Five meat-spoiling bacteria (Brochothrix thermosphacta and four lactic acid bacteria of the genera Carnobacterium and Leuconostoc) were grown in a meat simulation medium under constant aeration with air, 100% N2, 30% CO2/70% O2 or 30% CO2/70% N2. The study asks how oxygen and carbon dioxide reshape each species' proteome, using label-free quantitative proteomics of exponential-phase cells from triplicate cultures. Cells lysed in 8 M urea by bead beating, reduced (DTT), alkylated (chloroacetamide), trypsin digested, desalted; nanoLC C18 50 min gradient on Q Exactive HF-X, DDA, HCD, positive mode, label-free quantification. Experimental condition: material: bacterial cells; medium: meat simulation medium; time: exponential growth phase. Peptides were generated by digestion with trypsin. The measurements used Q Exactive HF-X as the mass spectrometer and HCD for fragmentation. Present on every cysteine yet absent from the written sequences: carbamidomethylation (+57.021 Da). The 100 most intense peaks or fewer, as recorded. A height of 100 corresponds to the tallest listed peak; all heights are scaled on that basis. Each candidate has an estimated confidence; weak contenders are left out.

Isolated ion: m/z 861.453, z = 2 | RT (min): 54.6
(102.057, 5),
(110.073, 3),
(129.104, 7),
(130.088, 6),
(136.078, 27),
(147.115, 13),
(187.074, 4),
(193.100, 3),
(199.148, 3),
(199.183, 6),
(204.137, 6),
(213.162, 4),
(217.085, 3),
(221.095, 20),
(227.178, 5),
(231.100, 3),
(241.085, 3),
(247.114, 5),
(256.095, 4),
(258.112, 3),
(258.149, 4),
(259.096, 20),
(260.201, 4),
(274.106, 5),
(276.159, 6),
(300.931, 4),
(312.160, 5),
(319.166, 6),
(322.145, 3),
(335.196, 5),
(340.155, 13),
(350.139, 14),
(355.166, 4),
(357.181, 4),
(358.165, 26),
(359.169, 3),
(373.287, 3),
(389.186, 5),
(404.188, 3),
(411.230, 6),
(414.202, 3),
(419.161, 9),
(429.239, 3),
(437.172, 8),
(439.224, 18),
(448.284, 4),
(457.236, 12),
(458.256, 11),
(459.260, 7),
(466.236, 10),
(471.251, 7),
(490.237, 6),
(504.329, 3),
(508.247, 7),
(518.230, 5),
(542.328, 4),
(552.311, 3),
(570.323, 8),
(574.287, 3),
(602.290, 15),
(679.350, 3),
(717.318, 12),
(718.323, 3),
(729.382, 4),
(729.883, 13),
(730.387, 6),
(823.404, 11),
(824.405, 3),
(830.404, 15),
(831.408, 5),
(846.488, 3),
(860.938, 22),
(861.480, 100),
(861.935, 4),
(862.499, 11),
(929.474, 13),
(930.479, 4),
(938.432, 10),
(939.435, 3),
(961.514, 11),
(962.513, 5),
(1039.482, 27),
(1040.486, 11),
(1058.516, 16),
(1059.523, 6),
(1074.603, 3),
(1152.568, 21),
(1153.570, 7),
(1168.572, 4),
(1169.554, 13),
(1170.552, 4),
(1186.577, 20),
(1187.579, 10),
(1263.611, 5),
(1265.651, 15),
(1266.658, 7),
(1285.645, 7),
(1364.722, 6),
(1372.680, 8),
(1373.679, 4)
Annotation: 147.115: y1 +K | 204.137: y2 +G | 319.166: y3 +D | 466.236: y4 +F | 679.350: y6 +NV | 823.404: y8 +GS | 938.432: y9 +D | 1039.482: y10 +T | 1152.568: y11 +L | 1265.651: y12 +L | 1364.722: y13 +V | 259.096: b2 +EE | 358.165: b3 +V | 457.236: b4 +V | 570.323: b5 +L | 129.104: y1-H2O | 130.088: y1-NH3 | 241.085: b2-H2O | 340.155: b3-H2O | 439.224: b4-H2O | 552.311: b5-H2O | 102.057: a1 | 231.100: a2 | 429.239: a4 | 542.328: a5 | 256.095: int(TDG-H2O) | 274.106: int(TDG) | 359.169: b3 isotope | 824.405: y8 isotope | 939.435: y9 isotope | 1040.486: y10 isotope | 1153.570: y11 isotope | 1266.658: y12 isotope
Rank 1: EEVVLLTDGSNVFDGK
P(correct): 90%
Modifications: none
Chemical formula: C75H120N18O28
Matched intensity: 35%
Bond coverage: 12 of 15
Protein: Lipoprotein (RAK27_04795, A0AAW9K3Z5)
Residues: 94-109